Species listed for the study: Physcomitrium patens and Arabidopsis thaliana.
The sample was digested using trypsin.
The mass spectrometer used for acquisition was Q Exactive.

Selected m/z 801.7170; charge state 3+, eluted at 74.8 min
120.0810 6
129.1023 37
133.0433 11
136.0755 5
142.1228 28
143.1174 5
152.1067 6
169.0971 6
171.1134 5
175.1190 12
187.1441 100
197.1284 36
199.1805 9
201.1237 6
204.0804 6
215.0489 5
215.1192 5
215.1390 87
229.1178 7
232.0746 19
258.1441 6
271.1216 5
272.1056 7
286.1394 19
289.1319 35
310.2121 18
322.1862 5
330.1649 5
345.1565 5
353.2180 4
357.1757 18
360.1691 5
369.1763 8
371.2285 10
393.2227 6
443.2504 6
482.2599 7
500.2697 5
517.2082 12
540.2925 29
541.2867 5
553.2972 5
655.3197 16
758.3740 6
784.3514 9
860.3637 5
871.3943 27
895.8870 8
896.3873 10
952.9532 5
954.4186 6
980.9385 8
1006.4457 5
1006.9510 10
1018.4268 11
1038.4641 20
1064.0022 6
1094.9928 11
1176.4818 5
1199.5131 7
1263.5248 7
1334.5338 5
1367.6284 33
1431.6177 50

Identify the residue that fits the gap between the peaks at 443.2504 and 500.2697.
Observed 57.0193, residue mass 57.0215, matched to glycine (G).

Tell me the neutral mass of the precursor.
Mass (neutral) 2402.129 Da, computed as (m/z − 1.00728) × 3.

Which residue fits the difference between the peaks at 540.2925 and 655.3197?
Difference 115.0272, in line with aspartate (D) (residue mass 115.0269).

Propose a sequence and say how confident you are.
{"ITIN[Deamidated]GLAC[Carbamidomethyl]KPASSAM[Oxidation]SEDFAFR": "very high"}

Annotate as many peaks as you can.
175.1190 [y1] | 322.1862 [y2] | 393.2227 [y3] | 540.2925 [y4] | 655.3197 [y5] | 784.3514 [y6] | 871.3943 [y7] | 1018.4268 [y8] | 1176.4818 [y10] | 1263.5248 [y11] | 1431.6177 [y13] | 860.3637 [y15 2+] | 895.8870 [y16 2+] | 980.9385 [y18 2+] | 1038.4641 [y19 2+] | 1094.9928 [y20 2+] | 215.1390 [b2] | 443.2504 [b4] | 500.2697 [b5] | 197.1284 [b2-H2O] | 310.2121 [b3-H2O] | 482.2599 [b5-H2O] | 758.3740 [b15-NH3 2+] | 187.1441 [a2] | 143.1174 [internal GL-CO] | 169.0971 [internal PA] | 171.1134 [internal GL] | 201.1237 [internal IN[Deamidated]-CO] | 204.0804 [internal AC[Carbamidomethyl]-CO] | 229.1178 [internal IN[Deamidated]] | 232.0746 [internal AC[Carbamidomethyl]] | 286.1394 [internal IN[Deamidated]G] | 289.1319 [internal C[Carbamidomethyl]K] | 330.1649 [internal TIN[Deamidated]] | 345.1565 [internal LAC[Carbamidomethyl]] | 357.1757 [internal N[Deamidated]GLA] | 360.1691 [internal AC[Carbamidomethyl]K] | 120.0810 [imm. F] | 133.0433 [imm. C(cam)] | 896.3873 [y16 2+ 13C]

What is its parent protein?
Germin-like protein (LOC112275621, A0A2K1IHT4, Physcomitrium patens), residues 38 to 59; it is shared, with other genes numbering 1.

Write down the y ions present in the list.
y1, y2, y3, y4, y5, y6, y7, y8, y10, y11, y13, y15, y16, y18, y19 and y20.

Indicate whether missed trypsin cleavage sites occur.
No.